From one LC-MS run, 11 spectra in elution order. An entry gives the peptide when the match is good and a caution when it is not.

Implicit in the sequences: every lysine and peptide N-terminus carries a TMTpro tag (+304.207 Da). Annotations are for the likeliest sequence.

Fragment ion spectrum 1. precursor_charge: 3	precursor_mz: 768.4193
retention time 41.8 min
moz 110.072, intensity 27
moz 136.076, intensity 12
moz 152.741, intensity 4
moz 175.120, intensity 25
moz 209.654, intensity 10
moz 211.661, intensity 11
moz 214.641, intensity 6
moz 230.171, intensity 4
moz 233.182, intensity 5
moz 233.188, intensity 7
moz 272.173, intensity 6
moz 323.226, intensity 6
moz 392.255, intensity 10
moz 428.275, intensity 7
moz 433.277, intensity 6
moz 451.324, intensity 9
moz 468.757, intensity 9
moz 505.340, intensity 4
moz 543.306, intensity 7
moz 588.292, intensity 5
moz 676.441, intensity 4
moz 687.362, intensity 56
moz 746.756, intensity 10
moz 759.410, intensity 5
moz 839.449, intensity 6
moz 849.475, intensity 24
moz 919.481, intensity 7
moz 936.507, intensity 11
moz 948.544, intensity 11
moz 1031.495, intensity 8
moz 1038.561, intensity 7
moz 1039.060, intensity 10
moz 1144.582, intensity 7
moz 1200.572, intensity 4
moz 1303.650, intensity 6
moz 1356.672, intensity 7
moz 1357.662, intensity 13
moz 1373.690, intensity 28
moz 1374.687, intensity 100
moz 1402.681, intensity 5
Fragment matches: 175.120 [y1 +R], 272.173 [y2 +P], 428.275 [y3 +R], 214.641 [y3^2], 543.306 [y4 +D], 839.449 [y7 +PAQ], 936.507 [y8 +P], 468.757 [y8^2], 919.481 [y8-NH3]
Possible peptides: {"M[Oxidation]VQASSQSLLPPAQDRPR via the M+2 peak": "less likely", "M[Oxidation]VQASSQ[Deamidated]SLLPPAQDRPR via the M+1 peak": "less likely", "M[Oxidation]VQ[Deamidated]ASSQSLLPPAQDRPR via the M+1 peak": "less likely"}

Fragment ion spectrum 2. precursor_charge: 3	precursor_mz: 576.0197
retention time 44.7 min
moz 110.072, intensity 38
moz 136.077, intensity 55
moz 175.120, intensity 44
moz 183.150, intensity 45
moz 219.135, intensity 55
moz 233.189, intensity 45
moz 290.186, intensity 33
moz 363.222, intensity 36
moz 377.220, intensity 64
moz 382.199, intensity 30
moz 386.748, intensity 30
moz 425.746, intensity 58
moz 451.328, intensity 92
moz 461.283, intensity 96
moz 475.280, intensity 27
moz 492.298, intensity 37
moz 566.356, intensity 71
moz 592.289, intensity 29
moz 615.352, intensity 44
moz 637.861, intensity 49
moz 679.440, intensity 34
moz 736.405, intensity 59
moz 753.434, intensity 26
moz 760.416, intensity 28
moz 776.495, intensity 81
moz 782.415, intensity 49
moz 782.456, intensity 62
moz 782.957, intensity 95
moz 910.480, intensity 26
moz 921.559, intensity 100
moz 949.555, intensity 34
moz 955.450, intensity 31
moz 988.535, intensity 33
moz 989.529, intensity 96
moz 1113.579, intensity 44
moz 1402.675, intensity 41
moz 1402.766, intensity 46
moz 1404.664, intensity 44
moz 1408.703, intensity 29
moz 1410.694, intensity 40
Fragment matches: 451.328 [y1 +K], 566.356 [y2 +D], 679.440 [y3 +L], 776.495 [y4 +P], 753.434 [b3 +RYE], 377.220 [b3^2], 425.746 [b4^2 +P], 949.555 [b5 +V], 475.280 [b5^2], 637.861 [b8^2 +PLD], 736.405 [b3-NH3], 921.559 [a5], 136.077 [Y immonium]
Possible peptides: {"RYEPVPLDK via the M+1 peak": "almost certain"}

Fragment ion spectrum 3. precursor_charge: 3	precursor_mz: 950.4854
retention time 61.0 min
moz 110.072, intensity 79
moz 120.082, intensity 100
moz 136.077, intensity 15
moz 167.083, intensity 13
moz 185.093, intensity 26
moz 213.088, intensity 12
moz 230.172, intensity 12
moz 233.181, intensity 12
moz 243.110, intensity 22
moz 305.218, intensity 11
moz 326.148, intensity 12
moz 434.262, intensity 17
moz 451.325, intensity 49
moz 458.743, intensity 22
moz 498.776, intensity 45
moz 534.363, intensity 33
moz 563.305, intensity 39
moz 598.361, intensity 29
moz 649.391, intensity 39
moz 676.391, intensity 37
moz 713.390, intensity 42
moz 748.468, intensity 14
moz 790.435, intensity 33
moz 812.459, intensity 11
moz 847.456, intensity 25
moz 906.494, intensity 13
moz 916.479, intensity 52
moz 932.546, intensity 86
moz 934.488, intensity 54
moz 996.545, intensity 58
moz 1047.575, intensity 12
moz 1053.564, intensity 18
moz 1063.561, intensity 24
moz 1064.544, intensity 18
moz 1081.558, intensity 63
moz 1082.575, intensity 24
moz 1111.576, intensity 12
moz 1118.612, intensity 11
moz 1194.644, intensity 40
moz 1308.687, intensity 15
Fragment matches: 451.325 [y1 +K], 598.361 [y2 +M[Oxidation]], 713.390 [y3 +D], 812.459 [y4 +V], 996.545 [y6 +PS], 498.776 [y6^2], 1111.576 [y7 +D], 434.262 [b1 +E], 563.305 [b2 +E], 676.391 [b3 +L], 790.435 [b4 +N], 847.456 [b5 +G], 934.488 [b6 +S], 1081.558 [b7 +F], 1194.644 [b8 +L], 1308.687 [b9 +N], 534.363 [y2-CH4SO], 649.391 [y3-CH4SO], 932.546 [y6-CH4SO], 1047.575 [y7-CH4SO], 1118.612 [y8-CH4SO], 916.479 [b6-H2O], 906.494 [a6], 1053.564 [a7], 167.083 [internal-PS-H2O], 185.093 [internal-PS], 213.088 [internal-DP], 243.110 [internal-NQ], 120.082 [F immonium], 305.218 [cleaved tag]
Possible peptides: {"EELNGSFLNQTEADPSVDM[Oxidation]K via the M+1 peak": "highly likely"}

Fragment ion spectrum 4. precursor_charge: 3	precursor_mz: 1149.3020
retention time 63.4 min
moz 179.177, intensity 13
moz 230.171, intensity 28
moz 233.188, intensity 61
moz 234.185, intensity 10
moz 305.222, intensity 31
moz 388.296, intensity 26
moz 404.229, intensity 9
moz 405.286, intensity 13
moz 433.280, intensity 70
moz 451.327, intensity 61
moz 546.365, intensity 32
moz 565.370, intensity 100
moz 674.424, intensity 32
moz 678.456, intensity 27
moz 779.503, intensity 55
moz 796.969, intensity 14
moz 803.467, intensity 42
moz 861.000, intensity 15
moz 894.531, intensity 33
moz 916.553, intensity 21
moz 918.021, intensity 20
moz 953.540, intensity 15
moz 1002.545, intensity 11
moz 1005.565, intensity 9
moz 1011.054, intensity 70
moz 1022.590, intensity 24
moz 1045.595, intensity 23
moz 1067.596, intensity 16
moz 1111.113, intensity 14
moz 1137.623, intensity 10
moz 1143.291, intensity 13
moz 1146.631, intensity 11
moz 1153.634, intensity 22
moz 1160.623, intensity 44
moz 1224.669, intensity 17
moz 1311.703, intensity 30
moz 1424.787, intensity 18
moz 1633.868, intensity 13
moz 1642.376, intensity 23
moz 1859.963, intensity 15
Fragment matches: 451.327 [y1 +K], 565.370 [y2 +N], 678.456 [y3 +I], 779.503 [y4 +T], 894.531 [y5 +D], 1022.590 [y6 +Q], 1153.634 [y7 +M], 1224.669 [y8 +A], 1311.703 [y9 +S], 1424.787 [y10 +I], 433.280 [b1 +Q], 546.365 [b2 +L], 674.424 [b3 +Q], 803.467 [b4 +E], 916.553 [b5 +L], 1045.595 [b6 +E], 1160.623 [b7 +D], 796.969 [b8^2 +K], 861.000 [b9^2 +Q], 918.021 [b10^2 +N], 953.540 [b11^2 +A], 1011.054 [b12^2 +D], 1067.596 [b13^2 +I], 1111.113 [b14^2 +S], 1146.631 [b15^2 +A], 1005.565 [y6-NH3], 1002.545 [b12-NH3^2], 1137.623 [b15-H2O^2], 405.286 [a1], 1143.291 [parent-NH3^3]
Possible peptides: {"QLQELEDKQNADISAMQDTINK via the M+1 peak": "almost certain"}

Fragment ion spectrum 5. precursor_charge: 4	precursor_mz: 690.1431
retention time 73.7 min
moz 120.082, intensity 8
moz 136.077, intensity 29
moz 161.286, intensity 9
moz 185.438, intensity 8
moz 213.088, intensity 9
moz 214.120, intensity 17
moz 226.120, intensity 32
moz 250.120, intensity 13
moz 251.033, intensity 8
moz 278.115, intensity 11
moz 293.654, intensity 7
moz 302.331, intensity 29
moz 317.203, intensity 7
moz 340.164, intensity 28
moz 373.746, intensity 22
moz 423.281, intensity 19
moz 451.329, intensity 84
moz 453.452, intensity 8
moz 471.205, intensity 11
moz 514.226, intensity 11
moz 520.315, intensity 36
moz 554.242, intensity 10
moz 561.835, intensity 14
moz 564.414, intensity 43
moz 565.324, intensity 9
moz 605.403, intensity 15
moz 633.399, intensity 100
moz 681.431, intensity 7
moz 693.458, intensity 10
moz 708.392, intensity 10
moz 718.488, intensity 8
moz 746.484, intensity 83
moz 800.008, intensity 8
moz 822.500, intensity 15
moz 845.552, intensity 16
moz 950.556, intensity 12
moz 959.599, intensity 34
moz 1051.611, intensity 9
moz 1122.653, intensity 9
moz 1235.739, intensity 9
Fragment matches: 451.329 [y1 +K], 564.414 [y2 +L], 693.458 [y3 +E], 822.500 [y4 +E], 950.556 [y5 +Q], 1051.611 [y6 +T], 520.315 [b2 +TN], 633.399 [b3 +L], 746.484 [b4 +I], 845.552 [b5 +V], 959.599 [b6 +N], 1122.653 [b7 +Y], 1235.739 [b8 +L], 605.403 [a3], 718.488 [a4], 214.120 [internal-VN], 226.120 [internal-PQ], 250.120 [internal-NY-CO], 278.115 [internal-NY], 136.077 [Y immonium]
Possible peptides: {"TNLIVNYLPQNMTQEELK via the M+1 peak": "highly likely"}

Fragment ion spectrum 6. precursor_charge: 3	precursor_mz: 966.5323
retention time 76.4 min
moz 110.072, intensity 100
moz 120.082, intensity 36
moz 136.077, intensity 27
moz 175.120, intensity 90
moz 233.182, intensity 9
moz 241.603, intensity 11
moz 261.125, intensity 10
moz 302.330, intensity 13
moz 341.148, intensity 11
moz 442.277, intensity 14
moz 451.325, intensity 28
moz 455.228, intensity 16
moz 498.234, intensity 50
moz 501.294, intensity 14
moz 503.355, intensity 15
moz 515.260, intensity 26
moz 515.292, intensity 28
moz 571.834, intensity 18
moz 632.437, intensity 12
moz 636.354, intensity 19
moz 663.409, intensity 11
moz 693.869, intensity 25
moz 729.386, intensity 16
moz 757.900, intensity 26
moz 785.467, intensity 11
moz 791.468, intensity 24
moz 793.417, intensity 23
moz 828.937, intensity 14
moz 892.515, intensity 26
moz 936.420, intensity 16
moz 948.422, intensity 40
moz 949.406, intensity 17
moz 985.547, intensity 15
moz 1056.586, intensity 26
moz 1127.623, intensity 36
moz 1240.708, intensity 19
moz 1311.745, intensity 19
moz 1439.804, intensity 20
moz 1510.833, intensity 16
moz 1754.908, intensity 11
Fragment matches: 175.120 [y1 +R], 785.467 [y7], 985.547 [y9 +AE], 1056.586 [y10 +A], 1127.623 [y11 +A], 1240.708 [y12 +I], 1311.745 [y13 +A], 1439.804 [y15 +GA], 1510.833 [y16 +A], 1754.908 [y18 +ED], 663.409 [b4], 791.468 [b5 +Q], 892.515 [b6 +T], 515.292 [b7^2 +H], 571.834 [b8^2 +L], 636.354 [b9^2 +E], 693.869 [b10^2 +D], 729.386 [b11^2 +A], 757.900 [b12^2 +G], 793.417 [b13^2 +A], 828.937 [b14^2 +A], 110.072 [H immonium]
Possible peptides: {"TSVAQTHLEDAGAAIAAAEAAVQQLR via the M+1 peak": "almost certain"}

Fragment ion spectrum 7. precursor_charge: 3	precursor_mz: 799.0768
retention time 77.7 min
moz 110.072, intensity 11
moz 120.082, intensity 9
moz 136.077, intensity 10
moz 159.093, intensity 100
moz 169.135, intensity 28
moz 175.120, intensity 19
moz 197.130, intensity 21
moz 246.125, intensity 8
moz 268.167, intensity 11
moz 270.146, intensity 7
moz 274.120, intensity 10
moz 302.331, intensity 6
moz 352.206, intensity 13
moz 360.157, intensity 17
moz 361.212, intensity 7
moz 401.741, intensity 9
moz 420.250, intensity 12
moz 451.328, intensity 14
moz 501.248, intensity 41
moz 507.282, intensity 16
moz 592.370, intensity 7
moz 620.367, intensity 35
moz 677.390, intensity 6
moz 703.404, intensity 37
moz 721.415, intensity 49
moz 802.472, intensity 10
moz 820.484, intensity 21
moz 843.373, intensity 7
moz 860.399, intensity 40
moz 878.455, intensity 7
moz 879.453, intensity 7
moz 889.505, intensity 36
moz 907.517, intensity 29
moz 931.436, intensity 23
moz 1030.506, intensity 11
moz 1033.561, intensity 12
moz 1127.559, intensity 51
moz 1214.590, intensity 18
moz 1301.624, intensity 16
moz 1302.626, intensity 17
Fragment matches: 175.120 [y1 +R], 501.248 [y3 +YY], 860.399 [y6 +PFD], 931.436 [y7 +A], 1030.506 [y8 +V], 1127.559 [y9 +P], 1214.590 [y10 +S], 1301.624 [y11 +S], 507.282 [b2 +DS], 620.367 [b3 +L], 721.415 [b4 +T], 820.484 [b5 +V], 907.517 [b6 +S], 843.373 [y6-NH3], 703.404 [b4-H2O], 802.472 [b5-H2O], 889.505 [b6-H2O], 592.370 [a3], 169.135 [internal-PV-CO], 197.130 [internal-PV], 246.125 [internal-SW-CO], 268.167 [internal-PVA], 274.120 [internal-SW], 360.157 [internal-PFD], 120.082 [F immonium], 136.077 [Y immonium], 159.093 [W immonium], 1302.626 [y11 isotope]
Possible peptides: {"DSLTVSWSSPVAPFDYYR via the M+1 peak": "almost certain"}

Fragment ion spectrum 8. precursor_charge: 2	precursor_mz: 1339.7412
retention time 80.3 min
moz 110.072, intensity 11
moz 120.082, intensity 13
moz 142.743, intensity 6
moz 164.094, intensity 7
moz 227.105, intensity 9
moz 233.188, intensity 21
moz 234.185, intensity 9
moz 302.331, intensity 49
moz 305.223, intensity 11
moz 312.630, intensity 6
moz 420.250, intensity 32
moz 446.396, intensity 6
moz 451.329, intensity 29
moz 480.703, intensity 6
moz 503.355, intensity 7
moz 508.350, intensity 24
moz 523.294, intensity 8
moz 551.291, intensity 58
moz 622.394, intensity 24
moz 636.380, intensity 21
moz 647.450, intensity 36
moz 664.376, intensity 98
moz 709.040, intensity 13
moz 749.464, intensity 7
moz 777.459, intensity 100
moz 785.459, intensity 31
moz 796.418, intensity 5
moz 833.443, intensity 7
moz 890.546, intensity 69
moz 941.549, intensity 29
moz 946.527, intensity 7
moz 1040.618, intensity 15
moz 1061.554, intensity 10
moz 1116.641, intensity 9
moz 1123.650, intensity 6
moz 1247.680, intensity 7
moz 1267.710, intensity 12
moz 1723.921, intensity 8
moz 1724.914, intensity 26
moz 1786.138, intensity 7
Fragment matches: 451.329 [y1 +K], 508.350 [y2 +G], 622.394 [y3 +N], 785.459 [y4 +Y], 941.549 [y6 +GV], 1040.618 [y7 +V], 420.250 [b1 +D], 551.291 [b2 +M], 664.376 [b3 +I], 777.459 [b4 +I], 890.546 [b5 +L], 1116.641 [b7 +PE], 1247.680 [b8 +M], 1123.650 [y8-CH4SO], 1267.710 [y10-CH4SO], 1723.921 [y14-CH4SO], 523.294 [a2], 636.380 [a3], 749.464 [a4], 227.105 [internal-PE], 1724.914 [y14-CH4SO isotope]
Possible peptides: {"DMIILPEMVGSM[Oxidation]VGVYNGK via the M+1 peak": "more likely than not", "DMIILPEM[Oxidation]VGSMVGVYNGK via the M+1 peak": "less likely"}

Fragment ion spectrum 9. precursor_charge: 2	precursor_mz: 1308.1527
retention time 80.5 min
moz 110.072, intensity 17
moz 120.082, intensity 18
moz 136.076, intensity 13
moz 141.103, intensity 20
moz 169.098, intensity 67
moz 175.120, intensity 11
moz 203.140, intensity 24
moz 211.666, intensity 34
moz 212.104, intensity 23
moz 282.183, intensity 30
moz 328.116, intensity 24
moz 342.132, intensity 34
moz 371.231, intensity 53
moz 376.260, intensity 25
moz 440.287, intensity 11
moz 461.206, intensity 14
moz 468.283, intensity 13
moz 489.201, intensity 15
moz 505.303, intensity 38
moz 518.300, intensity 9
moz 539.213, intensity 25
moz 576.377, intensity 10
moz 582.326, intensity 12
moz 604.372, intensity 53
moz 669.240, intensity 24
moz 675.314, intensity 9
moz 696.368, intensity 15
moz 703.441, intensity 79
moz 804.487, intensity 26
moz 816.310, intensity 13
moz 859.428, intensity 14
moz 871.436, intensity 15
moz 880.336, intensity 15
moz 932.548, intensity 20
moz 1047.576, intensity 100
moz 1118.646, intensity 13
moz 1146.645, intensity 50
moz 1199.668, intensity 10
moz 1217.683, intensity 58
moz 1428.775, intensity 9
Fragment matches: 203.140 [y2 +LA], 371.231 [y4 +PA], 518.300 [y5 +F], 859.428 [y8 +PED], 376.260 [b1 +A], 505.303 [b2 +E], 604.372 [b3 +V], 703.441 [b4 +V], 804.487 [b5 +T], 932.548 [b6 +Q], 1047.576 [b7 +D], 1146.645 [b8 +V], 1217.683 [b9 +A], 1428.775 [b11 +PN], 1199.668 [b9-H2O], 576.377 [a3], 1118.646 [a8], 141.103 [internal-AP-CO], 169.098 [internal-AP], 212.104 [internal-PN], 282.183 [internal-PAL], 328.116 [internal-PDD], 342.132 [internal-DPE], 489.201 [internal-PEDF], 539.213 [internal-PNPDD], 669.240 [internal-PDDPED], 120.082 [F immonium]
Possible peptides: {"AEVVTQDVAPNPDDPEDFPALA via the M+1 peak": "highly likely"}

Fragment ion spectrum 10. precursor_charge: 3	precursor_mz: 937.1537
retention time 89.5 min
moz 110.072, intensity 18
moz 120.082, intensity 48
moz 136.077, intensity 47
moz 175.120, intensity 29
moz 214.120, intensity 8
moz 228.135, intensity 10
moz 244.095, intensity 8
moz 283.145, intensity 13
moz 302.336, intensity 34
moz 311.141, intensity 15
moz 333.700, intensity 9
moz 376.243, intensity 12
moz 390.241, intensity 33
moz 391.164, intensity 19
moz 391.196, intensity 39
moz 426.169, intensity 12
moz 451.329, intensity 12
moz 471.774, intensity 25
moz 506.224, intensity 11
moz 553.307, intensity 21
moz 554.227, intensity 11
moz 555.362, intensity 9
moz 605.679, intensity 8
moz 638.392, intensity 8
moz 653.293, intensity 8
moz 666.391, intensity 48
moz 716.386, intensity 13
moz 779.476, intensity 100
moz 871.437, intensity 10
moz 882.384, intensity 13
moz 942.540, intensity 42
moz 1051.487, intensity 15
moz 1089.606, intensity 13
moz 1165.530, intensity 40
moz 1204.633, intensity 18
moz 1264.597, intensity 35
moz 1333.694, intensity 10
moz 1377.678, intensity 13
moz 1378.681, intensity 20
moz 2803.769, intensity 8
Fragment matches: 175.120 [y1 +R], 391.196 [y3 +SE], 506.224 [y4 +D], 653.293 [y5 +F], 1051.487 [y9], 1165.530 [y10 +N], 1264.597 [y11 +V], 1377.678 [y12 +L], 553.307 [b2 +TM[Oxidation]], 666.391 [b3 +I], 779.476 [b4 +I], 942.540 [b5 +Y], 1089.606 [b6 +F], 1204.633 [b7 +D], 638.392 [a3], 214.120 [internal-VN], 228.135 [internal-QV], 244.095 [internal-DQ], 283.145 [internal-YF-CO], 311.141 [internal-YF], 390.241 [internal-IIY], 391.164 [internal-FDQ], 426.169 [internal-YFD], 554.227 [internal-YFDQ], 120.082 [F immonium], 136.077 [Y immonium], 1378.681 [y12 isotope]
Possible peptides: {"TM[Oxidation]IIYFDQVLVNIGNNFDSER via the M+1 peak": "almost certain"}

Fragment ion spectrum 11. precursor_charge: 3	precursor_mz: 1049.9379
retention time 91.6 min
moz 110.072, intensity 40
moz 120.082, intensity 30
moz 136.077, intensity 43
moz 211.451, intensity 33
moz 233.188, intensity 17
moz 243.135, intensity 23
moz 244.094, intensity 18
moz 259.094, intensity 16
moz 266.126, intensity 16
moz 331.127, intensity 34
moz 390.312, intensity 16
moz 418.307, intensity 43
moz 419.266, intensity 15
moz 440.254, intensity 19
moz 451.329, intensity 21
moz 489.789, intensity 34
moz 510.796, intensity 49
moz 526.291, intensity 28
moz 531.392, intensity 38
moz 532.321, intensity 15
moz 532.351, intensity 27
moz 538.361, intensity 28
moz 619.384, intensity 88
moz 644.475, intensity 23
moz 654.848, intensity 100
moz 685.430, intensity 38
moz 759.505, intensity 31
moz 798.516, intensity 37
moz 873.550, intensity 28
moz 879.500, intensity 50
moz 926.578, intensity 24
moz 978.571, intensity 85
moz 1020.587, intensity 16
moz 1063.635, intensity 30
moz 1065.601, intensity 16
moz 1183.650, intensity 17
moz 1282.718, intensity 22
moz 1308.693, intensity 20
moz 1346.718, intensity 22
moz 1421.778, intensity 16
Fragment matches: 451.329 [y1 +K], 538.361 [y2 +S], 685.430 [y3 +F], 798.516 [y4 +I], 926.578 [y5 +Q], 1063.635 [y6 +H], 532.321 [y6^2], 1308.693 [y19^2], 418.307 [b1 +I], 531.392 [b2 +I], 644.475 [b3 +I], 759.505 [b4 +D], 873.550 [b5 +N], 1020.587 [b6 +M[Oxidation]], 1183.650 [b7 +Y], 1346.718 [b8 +Y], 1282.718 [b8-CH4SO], 390.312 [a1], 110.072 [H immonium], 120.082 [F immonium], 136.077 [Y immonium]
Possible peptides: {"IIIDNM[Oxidation]YYPVTLDVLHQIFSK via the M+1 peak": "almost certain"}

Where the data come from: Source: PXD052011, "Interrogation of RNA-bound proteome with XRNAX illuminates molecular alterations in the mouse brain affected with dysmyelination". Sample source (organism): Mus musculus. The sample: material: whole brain. Proteins were cut into peptides with trypsin. Which instrument and fragmentation? Q Exactive HF-X and HCD.